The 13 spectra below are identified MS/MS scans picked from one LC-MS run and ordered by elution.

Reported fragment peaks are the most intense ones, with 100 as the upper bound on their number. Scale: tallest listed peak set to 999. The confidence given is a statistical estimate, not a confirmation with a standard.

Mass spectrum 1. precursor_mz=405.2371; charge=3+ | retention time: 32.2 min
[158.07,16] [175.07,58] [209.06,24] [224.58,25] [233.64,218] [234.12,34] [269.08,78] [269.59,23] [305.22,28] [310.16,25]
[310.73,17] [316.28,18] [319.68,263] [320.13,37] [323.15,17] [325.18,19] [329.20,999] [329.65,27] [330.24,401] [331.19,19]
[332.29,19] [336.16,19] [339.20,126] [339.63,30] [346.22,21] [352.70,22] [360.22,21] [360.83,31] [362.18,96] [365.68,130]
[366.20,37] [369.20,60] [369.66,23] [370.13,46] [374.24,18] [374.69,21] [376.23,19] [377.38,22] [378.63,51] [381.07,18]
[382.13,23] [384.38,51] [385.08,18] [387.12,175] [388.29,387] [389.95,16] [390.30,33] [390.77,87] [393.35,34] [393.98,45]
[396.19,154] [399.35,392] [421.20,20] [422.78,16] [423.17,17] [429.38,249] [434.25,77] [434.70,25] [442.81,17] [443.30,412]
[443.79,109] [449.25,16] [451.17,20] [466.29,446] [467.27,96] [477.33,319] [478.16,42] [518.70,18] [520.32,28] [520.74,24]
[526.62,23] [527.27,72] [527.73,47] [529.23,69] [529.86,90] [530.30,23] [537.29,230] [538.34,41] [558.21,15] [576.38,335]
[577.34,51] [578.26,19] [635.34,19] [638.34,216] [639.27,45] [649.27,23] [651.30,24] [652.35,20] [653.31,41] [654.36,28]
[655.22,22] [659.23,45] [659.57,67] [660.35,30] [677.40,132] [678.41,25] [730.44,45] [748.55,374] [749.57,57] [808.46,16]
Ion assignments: 175.07 is y1+, 329.20 is y3+, 466.29 is y4+, 233.64 is y4++, 537.29 is y5+, 638.34 is y6+, 319.68 is y6++, 369.20 is y7++, 808.46 is y8+, 477.33 is b2+, 576.38 is b3+, 677.40 is b4+, 339.20 is b4++, 748.55 is b5+, 443.30 is b6++, 365.68 is b5-H2O++, 396.19 is y8-NH3++ or y8-H2O++, 399.35 is parent-H2O+++, 467.27 is y4+ isotope, 478.16 is b2+ isotope, 538.34 is y5+ isotope, 577.34 is b3+ isotope, 639.27 is y6+ isotope, 678.41 is b4+ isotope, 749.57 is b5+ isotope
Proposed peptides: {"[+304.2071]-TAVTAHPGR": "99%"}
Precursor mass error: -0.4 ppm
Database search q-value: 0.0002

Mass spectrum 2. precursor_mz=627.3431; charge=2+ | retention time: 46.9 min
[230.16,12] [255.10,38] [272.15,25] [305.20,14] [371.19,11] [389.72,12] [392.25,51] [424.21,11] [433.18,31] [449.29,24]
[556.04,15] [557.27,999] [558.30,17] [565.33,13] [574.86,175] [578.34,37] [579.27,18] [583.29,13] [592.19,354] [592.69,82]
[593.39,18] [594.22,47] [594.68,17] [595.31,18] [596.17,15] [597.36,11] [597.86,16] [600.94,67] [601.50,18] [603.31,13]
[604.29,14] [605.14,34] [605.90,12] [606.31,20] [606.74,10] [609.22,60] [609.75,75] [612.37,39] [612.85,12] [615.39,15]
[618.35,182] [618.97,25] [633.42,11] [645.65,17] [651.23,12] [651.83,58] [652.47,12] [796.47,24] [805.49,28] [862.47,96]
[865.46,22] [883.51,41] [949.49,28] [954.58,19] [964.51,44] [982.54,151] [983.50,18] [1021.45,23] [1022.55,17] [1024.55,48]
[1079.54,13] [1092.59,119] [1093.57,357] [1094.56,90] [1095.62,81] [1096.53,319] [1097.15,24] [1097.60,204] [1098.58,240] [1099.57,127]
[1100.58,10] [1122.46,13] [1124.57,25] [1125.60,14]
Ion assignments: 272.15 is y2+, 805.49 is y7+, 862.47 is y8+, 392.25 is b1+, 449.29 is b2+, 796.47 is b5+, 883.51 is b6+, 982.54 is b7+, 255.10 is y2-NH3+, 865.46 is b6-H2O+, 964.51 is b7-H2O+, 618.35 is parent-H2O++, 983.50 is b7+ isotope
Proposed peptides: {"[+304.2071]-SGPSYSVPR": "90%"}
Precursor mass error: -1.6 ppm
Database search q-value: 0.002

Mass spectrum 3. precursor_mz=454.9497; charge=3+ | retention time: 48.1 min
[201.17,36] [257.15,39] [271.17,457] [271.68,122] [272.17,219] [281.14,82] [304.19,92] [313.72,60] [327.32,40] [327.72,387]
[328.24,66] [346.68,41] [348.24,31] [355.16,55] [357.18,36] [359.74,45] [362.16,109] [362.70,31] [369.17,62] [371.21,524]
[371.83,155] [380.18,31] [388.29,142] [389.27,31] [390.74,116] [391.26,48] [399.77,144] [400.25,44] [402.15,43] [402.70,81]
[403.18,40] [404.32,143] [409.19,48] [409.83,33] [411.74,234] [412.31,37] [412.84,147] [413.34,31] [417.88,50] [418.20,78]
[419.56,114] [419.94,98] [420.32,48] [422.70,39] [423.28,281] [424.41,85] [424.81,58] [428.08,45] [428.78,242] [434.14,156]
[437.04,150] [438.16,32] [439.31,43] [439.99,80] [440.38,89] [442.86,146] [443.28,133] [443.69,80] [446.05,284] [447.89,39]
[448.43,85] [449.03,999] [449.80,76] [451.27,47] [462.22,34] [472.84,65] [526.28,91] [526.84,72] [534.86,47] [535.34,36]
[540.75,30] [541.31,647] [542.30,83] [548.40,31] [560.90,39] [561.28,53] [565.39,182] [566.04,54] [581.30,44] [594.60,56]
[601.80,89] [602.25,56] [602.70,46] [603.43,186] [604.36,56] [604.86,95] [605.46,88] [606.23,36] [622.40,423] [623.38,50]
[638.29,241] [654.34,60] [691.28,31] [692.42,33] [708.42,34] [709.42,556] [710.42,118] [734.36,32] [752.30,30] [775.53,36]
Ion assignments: 451.27 is y1+, 565.39 is y2+, 622.40 is y3+, 709.42 is y4+, 411.74 is y5++, 404.32 is b1+, 541.31 is b2+, 271.17 is b2++, 654.34 is b3+, 327.72 is b3++, 371.21 is b4++, 399.77 is b5++, 390.74 is b5-H2O++, 449.03 is parent-H2O+++, 542.30 is b2+ isotope, 623.38 is y3+ isotope, 710.42 is y4+ isotope
Proposed peptides: {"[+304.2071]-VHLSGNK[+304.2071]": "99%"}
Precursor mass error: -0.3 ppm
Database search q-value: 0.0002

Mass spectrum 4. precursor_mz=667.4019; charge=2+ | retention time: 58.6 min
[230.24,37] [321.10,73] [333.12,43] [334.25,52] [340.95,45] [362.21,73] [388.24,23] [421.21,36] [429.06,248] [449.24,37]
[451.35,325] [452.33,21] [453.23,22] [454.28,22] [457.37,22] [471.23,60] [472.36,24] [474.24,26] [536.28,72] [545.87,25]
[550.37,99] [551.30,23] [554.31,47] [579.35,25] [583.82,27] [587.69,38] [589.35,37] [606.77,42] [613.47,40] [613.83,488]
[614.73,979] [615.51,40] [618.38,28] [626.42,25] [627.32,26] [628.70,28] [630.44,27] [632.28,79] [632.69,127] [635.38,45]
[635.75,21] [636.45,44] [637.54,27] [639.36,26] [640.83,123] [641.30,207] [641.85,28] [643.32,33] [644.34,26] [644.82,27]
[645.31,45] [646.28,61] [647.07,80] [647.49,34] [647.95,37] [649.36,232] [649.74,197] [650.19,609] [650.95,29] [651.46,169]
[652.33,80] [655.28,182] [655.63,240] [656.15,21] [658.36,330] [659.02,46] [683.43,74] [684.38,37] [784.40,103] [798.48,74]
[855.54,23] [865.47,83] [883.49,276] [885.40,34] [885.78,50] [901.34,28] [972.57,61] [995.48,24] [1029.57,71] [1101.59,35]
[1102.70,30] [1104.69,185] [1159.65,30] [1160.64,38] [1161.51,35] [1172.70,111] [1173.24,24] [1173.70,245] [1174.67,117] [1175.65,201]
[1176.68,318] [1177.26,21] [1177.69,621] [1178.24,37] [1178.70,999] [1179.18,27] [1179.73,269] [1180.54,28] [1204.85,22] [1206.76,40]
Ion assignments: 451.35 is y1+, 550.37 is y2+, 651.46 is y3+, 798.48 is y4+, 972.57 is y6+, 362.21 is b1+, 449.24 is b2+, 536.28 is b3+, 683.43 is b4+, 784.40 is b5+, 883.49 is b6+, 865.47 is b6-H2O+, 334.25 is a1+, 421.21 is a2+, 658.36 is parent-H2O++, 452.33 is y1+ isotope, 551.30 is y2+ isotope, 652.33 is y3+ isotope, 684.38 is b4+ isotope
Proposed peptides: {"[+304.2071]-GSSFTVK[+304.2071]": "90%"}
Precursor mass error: -0.4 ppm
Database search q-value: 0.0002

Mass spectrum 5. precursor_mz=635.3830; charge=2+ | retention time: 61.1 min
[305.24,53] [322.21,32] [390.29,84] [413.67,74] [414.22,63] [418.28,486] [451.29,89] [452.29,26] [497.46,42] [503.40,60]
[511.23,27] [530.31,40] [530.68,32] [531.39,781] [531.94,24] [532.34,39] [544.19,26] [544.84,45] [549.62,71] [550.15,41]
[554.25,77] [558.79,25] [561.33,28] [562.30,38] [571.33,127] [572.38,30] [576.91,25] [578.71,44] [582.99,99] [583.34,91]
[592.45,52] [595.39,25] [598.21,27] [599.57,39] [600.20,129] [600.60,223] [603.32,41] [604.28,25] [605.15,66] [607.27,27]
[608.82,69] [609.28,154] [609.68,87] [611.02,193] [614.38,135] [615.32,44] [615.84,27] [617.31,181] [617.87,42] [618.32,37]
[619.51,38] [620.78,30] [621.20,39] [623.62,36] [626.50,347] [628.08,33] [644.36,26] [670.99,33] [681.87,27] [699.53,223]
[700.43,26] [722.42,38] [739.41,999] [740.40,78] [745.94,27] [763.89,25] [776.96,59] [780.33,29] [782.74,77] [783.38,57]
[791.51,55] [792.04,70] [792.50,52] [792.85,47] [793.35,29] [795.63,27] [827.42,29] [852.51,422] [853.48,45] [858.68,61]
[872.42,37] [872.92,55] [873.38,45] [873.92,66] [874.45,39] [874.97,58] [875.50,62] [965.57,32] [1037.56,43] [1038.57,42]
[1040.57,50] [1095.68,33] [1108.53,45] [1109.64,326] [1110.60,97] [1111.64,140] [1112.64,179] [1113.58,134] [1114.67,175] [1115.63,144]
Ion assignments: 571.33 is y6+, 739.41 is y8+, 852.51 is y9+, 418.28 is b1+, 531.39 is b2+, 699.53 is b4+, 1095.68 is b9+, 554.25 is y6-NH3+, 722.42 is y8-NH3+, 390.29 is a1+, 503.40 is a2+, 600.60 is a3+, 626.50 is parent-H2O++, 572.38 is y6+ isotope, 700.43 is b4+ isotope, 740.40 is y8+ isotope
Proposed peptides: {"[+304.2071]-LIPAPGGQGR": "99%"}
Precursor mass error: -0.9 ppm
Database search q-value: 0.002

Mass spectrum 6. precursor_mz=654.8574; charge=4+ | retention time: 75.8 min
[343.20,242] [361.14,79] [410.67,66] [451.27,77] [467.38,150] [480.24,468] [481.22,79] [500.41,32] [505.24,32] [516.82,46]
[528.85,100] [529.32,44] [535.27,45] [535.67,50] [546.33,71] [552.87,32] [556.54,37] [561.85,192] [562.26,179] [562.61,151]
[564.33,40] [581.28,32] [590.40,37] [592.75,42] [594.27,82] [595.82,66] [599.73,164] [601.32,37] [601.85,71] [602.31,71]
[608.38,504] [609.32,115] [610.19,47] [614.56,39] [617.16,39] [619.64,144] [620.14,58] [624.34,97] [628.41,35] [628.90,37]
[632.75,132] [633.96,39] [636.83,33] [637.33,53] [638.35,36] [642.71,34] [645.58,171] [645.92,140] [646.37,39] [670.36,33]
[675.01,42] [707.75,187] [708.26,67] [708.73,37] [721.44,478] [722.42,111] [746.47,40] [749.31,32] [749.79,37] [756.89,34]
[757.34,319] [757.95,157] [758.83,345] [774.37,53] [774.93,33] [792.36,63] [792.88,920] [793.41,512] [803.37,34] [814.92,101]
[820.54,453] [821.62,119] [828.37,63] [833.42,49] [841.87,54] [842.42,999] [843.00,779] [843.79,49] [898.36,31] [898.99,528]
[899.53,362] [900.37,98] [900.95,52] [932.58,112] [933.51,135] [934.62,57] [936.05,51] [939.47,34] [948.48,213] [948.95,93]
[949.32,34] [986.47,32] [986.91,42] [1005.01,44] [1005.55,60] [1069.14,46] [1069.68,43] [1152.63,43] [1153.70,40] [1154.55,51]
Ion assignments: 343.20 is y3+, 480.24 is y4+, 608.38 is y5+, 721.44 is y6+, 820.54 is y7+, 933.51 is y8+, 546.33 is b3+, 645.58 is b4+, 746.47 is b5+, 932.58 is b7+, 1069.68 is b8+, 757.34 is b12++, 792.88 is b13++, 842.42 is b14++, 898.99 is b15++, 948.48 is b16++, 758.83 is b19+++, 814.92 is b21+++, 481.22 is y4+ isotope, 609.32 is y5+ isotope, 722.42 is y6+ isotope, 821.62 is y7+ isotope, 934.62 is y8+ isotope
Proposed peptides: {"[+304.2071]-ALGVTADHDDDVAVLVLQHPAR": "99%"}
Precursor mass error: +0.5 ppm
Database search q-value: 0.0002

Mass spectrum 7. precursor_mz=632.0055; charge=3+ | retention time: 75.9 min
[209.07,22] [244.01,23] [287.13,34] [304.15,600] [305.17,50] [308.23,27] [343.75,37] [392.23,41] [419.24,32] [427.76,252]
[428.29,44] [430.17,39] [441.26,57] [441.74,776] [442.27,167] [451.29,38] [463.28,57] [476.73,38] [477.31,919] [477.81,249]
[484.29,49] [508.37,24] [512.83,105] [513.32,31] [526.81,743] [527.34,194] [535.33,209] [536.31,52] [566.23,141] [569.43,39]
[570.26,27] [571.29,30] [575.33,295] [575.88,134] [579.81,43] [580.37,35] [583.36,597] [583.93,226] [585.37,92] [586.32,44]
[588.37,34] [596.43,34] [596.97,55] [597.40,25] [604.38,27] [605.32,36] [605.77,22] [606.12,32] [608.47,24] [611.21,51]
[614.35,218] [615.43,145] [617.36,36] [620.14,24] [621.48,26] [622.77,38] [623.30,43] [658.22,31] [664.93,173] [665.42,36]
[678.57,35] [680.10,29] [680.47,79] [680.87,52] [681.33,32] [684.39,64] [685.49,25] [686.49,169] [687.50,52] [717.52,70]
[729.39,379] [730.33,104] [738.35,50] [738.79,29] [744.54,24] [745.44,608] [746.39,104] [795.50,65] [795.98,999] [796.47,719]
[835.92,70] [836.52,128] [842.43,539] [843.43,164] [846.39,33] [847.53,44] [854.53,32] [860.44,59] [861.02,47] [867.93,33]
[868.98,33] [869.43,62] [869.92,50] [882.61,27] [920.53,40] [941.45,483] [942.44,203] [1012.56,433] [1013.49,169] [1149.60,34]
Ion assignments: 304.15 is y2+, 419.24 is y3+, 566.23 is y4+, 729.39 is y5+, 842.43 is y6+, 941.45 is y7+, 1012.56 is y8+, 1149.60 is y9+, 575.33 is y9++, 680.47 is y11++, 535.33 is b2+, 745.44 is b4+, 882.61 is b5+, 441.74 is b5++, 477.31 is b6++, 526.81 is b7++, 583.36 is b8++, 664.93 is b9++, 795.98 is b11++, 860.44 is b12++, 287.13 is y2-NH3+, 614.35 is b3-H2O+, 604.38 is a3+, 536.31 is b2+ isotope, 730.33 is y5+ isotope, 746.39 is b4+ isotope, 843.43 is y6+ isotope, 942.44 is y7+ isotope, 1013.49 is y8+ isotope
Proposed peptides: {"[+304.2071]-TEPLHAVIYFDER": "99%"}
Precursor mass error: -0.5 ppm
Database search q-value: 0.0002

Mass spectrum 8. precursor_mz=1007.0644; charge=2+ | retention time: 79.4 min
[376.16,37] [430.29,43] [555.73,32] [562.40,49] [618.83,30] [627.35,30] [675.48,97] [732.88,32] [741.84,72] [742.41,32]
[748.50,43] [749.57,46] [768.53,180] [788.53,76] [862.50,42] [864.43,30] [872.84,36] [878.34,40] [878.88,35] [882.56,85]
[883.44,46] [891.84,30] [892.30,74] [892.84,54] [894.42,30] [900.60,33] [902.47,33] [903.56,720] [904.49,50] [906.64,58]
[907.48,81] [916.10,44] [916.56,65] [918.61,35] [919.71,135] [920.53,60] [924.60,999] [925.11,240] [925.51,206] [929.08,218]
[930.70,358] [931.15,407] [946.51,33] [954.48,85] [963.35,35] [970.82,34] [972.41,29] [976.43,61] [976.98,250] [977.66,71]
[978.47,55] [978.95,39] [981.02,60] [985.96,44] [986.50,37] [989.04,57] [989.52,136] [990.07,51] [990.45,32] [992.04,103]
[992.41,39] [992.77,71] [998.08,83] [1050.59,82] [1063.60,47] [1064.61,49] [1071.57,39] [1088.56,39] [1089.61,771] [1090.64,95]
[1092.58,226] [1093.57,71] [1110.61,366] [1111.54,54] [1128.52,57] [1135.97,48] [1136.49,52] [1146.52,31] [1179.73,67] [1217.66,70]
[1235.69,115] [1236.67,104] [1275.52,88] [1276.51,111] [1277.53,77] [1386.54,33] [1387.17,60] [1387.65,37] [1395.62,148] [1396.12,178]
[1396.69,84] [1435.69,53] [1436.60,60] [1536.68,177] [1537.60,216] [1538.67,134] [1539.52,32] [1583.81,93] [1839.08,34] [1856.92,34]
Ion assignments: 430.29 is y4+, 924.60 is y9+, 1110.61 is y11+, 376.16 is b1+, 562.40 is b2+, 675.48 is b3+, 788.53 is b4+, 903.56 is b5+, 1089.61 is b7+, 1146.52 is b8+, 1217.66 is b9+, 1583.81 is b12+, 1839.08 is b15+, 906.64 is y9-H2O+, 907.48 is y9-NH3+, 1092.58 is y11-H2O+, 1071.57 is b7-H2O+, 946.51 is a6+, 998.08 is parent-H2O++, 904.49 is b5+ isotope, 1090.64 is b7+ isotope, 1111.54 is y11+ isotope
Proposed peptides: {"[+304.2071]-AWLLDADGAPLRPSAR": "99%"}
Precursor mass error: +0.7 ppm
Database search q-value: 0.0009

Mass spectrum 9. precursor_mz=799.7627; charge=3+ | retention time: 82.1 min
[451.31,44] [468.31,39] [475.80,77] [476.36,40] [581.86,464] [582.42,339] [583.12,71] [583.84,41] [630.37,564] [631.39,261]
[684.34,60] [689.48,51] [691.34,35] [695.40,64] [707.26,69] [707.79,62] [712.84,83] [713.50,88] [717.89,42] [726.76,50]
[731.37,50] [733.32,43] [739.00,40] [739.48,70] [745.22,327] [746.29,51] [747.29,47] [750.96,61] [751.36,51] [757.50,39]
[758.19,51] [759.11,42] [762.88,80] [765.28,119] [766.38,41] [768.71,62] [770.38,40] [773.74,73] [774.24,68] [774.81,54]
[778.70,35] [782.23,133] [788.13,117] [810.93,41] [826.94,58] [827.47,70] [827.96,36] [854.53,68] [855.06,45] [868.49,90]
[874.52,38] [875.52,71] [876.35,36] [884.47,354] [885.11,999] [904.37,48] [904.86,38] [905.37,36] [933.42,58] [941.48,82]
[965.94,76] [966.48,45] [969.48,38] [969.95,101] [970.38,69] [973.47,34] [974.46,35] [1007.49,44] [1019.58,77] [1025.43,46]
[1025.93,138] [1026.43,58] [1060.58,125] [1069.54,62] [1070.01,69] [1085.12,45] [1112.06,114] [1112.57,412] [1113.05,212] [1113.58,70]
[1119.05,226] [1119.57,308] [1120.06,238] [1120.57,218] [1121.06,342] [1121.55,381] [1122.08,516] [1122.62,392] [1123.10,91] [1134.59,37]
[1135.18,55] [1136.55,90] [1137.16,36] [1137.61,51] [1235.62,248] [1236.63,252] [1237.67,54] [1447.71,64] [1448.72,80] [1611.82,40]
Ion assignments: 630.37 is y6+, 745.22 is y7+, 874.52 is y8+, 973.47 is y9+, 1136.55 is y10+, 1235.62 is y11+, 1447.71 is y13+, 468.31 is b1+, 695.40 is b4+, 581.86 is b8++, 712.84 is b10++, 762.88 is b11++, 826.94 is b12++, 884.47 is b13++, 941.48 is b14++, 969.95 is b15++, 1112.57 is b18++, 746.29 is y7+ isotope
Proposed peptides: {"[+304.2071]-YGLGVRPDVYVEDLGVADR": "99%"}
Precursor mass error: +0.1 ppm
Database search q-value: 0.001

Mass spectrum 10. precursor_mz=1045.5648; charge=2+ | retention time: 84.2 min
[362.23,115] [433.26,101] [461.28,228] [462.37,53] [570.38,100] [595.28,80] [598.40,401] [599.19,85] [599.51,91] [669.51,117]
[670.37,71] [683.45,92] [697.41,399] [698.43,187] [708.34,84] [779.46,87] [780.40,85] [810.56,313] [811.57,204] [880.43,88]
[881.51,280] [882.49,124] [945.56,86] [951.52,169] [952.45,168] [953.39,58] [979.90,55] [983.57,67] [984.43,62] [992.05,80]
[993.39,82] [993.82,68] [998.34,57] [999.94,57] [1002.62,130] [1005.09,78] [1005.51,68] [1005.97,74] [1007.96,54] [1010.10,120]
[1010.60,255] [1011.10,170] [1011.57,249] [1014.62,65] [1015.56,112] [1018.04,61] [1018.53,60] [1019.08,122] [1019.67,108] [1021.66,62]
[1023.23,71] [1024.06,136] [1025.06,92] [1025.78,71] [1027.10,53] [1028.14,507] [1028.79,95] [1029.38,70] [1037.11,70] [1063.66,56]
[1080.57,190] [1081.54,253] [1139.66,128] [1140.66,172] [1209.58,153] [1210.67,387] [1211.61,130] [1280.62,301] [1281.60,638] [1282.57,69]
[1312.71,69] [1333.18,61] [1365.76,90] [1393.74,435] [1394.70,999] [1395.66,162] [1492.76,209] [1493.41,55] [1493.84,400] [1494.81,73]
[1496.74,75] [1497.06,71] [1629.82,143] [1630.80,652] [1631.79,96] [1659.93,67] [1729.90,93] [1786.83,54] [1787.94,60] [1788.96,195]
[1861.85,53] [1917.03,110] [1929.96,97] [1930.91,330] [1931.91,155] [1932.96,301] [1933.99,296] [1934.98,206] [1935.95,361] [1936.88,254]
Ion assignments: 595.28 is y5+, 708.34 is y6+, 779.46 is y7+, 880.43 is y8+, 951.52 is y9+, 1080.57 is y10+, 1209.58 is y11+, 1280.62 is y12+, 1393.74 is y13+, 1492.76 is y14+, 1629.82 is y15+, 362.23 is b1+, 461.28 is b2+, 598.40 is b3+, 697.41 is b4+, 810.56 is b5+, 881.51 is b6+, 1010.60 is b7+, 1139.66 is b8+, 1210.67 is b9+, 1787.94 is b14+, 1063.66 is y10-NH3+, 433.26 is a2+, 570.38 is a3+, 669.51 is a4+, 462.37 is b2+ isotope, 698.43 is b4+ isotope, 811.57 is b5+ isotope, 882.49 is b6+ isotope, 1211.61 is b9+ isotope
Proposed peptides: {"[+304.2071]-GVHVLAEEATALYEGAR": "99%"}
Precursor mass error: +1.0 ppm
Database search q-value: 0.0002

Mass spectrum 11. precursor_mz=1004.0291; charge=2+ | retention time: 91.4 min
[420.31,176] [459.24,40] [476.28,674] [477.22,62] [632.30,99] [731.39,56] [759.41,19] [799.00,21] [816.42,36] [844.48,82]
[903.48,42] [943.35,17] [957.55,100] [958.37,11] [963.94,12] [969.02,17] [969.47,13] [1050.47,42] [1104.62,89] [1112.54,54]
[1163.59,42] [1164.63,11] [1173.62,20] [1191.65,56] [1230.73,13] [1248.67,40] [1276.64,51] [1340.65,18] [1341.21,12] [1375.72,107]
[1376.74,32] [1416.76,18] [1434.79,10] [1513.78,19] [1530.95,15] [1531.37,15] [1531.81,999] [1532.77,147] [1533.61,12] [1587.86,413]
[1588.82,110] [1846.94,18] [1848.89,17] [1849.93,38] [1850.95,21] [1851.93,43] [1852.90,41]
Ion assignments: 476.28 is y4+, 759.41 is y7+, 903.48 is y9+, 1050.47 is y10+, 1163.59 is y11+, 1276.64 is y12+, 1375.72 is y13+, 1587.86 is y15+, 420.31 is b1+, 632.30 is b3+, 731.39 is b4+, 844.48 is b5+, 957.55 is b6+, 1104.62 is b7+, 1191.65 is b8+, 1248.67 is b9+, 1416.76 is b11+, 1531.81 is b12+, 459.24 is y4-NH3+, 1173.62 is b8-H2O+, 1513.78 is b12-H2O+, 477.22 is y4+ isotope, 958.37 is b6+ isotope, 1164.63 is y11+ isotope, 1376.74 is y13+ isotope, 1532.77 is b12+ isotope, 1588.82 is y15+ isotope
Proposed peptides: {"[+304.2071]-DPDVLLFSGPADPGFR": "99%"}
Precursor mass error: +0.1 ppm
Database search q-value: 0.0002

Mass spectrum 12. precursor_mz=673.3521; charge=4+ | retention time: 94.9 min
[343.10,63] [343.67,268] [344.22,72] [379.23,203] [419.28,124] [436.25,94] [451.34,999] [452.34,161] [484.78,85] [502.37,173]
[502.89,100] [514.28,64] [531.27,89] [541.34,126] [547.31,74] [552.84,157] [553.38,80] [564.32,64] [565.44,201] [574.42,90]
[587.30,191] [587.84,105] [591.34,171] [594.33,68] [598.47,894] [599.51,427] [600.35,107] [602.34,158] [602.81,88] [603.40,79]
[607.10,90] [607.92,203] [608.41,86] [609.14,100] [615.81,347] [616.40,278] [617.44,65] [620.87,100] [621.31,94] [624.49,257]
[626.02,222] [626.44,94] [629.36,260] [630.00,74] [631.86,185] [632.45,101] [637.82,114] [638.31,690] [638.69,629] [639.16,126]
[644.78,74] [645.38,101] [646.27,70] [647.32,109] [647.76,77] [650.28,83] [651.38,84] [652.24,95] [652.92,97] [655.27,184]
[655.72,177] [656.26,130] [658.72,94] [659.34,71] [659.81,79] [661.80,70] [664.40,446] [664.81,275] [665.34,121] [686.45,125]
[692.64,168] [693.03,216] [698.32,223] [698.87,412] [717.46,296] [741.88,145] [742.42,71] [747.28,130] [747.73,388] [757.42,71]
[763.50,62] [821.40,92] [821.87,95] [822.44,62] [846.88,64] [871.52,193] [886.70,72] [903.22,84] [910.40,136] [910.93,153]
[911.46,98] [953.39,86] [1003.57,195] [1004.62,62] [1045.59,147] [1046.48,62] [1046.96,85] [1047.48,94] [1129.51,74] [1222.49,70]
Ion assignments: 451.34 is y1+, 598.47 is y2+, 910.40 is y13++, 419.28 is b1+, 587.30 is b3+, 686.45 is b4+, 757.42 is b5+, 871.52 is b6+, 698.87 is b11++, 1046.96 is b17++, 1129.51 is y7-H2O+, 763.50 is b12-H2O++, 452.34 is y1+ isotope, 599.51 is y2+ isotope
Proposed peptides: {"[+304.2071]-NPAVANPLGEEFDYAEAFK[+304.2071]": "99%"}
Precursor mass error: -3.4 ppm
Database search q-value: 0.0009

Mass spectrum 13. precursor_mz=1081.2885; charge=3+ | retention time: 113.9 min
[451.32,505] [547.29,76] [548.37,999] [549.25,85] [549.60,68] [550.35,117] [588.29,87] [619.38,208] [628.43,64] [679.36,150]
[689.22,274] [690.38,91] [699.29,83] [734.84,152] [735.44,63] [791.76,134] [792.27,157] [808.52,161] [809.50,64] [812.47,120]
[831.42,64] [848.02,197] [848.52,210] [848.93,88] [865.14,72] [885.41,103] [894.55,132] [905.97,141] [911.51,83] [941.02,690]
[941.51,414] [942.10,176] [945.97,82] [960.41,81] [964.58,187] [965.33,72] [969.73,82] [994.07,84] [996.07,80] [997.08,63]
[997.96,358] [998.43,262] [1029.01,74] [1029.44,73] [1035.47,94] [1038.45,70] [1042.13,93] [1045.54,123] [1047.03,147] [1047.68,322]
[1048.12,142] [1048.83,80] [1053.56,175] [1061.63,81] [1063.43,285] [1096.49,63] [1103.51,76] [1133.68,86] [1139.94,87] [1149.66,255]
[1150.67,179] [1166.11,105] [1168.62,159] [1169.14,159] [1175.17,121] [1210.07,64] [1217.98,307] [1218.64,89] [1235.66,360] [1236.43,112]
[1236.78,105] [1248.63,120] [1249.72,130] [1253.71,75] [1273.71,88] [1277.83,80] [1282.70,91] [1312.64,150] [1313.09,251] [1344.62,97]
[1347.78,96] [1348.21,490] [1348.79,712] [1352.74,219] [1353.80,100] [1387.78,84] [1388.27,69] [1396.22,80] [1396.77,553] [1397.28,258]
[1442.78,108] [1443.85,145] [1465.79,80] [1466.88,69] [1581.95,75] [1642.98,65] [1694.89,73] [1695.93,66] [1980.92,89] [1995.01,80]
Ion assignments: 451.32 is y1+, 550.35 is y2+, 679.36 is y3+, 808.52 is y4+, 964.58 is y6+, 1149.66 is y8+, 1248.63 is y9+, 831.42 is y13++, 588.29 is b3+, 969.73 is b7+, 1581.95 is b13+, 791.76 is b13++, 1694.89 is b14+, 848.02 is b14++, 905.97 is b15++, 941.02 is b16++, 997.96 is b17++, 1047.03 is b18++, 1139.94 is b20++, 1168.62 is b21++, 1217.98 is b22++, 1282.70 is b23++, 1396.77 is b25++, 1061.63 is y7-NH3+, 1642.98 is y13-H2O+, 1352.74 is b11-NH3+, 809.50 is y4+ isotope, 1150.67 is y8+ isotope, 1353.80 is b11-NH3+ isotope, 1695.93 is b14+ isotope
Proposed peptides: {"[+304.2071]-VIAPANVDLGDVLIDALVANGVEEVK[+304.2071]": "90%"}
Precursor mass error: -0.9 ppm
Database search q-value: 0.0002

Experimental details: Sample: Streptomyces formicae. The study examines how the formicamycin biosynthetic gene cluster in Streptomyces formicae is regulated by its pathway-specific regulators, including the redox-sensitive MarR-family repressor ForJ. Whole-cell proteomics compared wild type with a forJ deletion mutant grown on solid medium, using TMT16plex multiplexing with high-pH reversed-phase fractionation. Sample details: material: whole-cell biomass; medium: SFM agar; time: 5 days growth. Proteolytic enzyme: trypsin. Mass spectrometer Orbitrap Eclipse, fragmentation CID. Expect fragment mass errors of up to 0.5 m/z.